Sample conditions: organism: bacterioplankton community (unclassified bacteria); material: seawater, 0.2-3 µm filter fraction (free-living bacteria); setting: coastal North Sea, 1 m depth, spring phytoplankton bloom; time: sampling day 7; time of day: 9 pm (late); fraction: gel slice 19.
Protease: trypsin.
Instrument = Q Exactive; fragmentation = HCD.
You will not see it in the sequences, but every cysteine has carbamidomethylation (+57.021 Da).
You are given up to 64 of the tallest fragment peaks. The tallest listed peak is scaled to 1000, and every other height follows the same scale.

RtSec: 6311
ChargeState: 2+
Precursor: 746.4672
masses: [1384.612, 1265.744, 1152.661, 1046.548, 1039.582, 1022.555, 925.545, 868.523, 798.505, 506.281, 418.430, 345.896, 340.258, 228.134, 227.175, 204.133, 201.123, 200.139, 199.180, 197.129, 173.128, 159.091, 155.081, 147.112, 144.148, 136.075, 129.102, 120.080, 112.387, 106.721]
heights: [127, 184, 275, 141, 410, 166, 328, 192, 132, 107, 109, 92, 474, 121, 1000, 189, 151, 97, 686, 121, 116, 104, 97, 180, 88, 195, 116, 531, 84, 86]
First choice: LIIINGPNLNLLGK, probability 0.99
Molecular formula: C69H122N18O18
Intensity explained: 67%
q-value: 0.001
Measured neutral mass: 1490.920 Da
Interpreted peaks:
129.10: y1-H2O
147.11: y1
155.08: internal GP
199.18: a2
200.14: internal IN-CO
204.13: y2
227.18: b2
228.13: internal IN
340.26: b3
868.52: y8
925.55: y9
1022.56: y10-NH3
1039.58: y10
1152.66: y11
1265.74: y12